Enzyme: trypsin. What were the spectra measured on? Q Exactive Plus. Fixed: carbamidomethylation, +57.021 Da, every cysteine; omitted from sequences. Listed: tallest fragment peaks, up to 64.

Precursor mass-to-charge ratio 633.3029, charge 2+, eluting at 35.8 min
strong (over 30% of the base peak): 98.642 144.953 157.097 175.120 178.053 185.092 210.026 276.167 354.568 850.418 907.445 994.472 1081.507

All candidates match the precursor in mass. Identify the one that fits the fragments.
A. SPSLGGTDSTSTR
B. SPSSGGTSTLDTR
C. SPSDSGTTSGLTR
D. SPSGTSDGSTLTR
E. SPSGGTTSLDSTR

B. Number of matched b and y ions: 5 for A, 7 for B, 5 for C, 5 for D and 5 for E.

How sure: 99%
Annotated peaks: 157.097 -> a2 | 175.120 -> y1 | 185.092 -> b2 | 276.167 -> y2 | 850.418 -> y8 | 907.445 -> y9 | 994.472 -> y10 | 1081.507 -> y11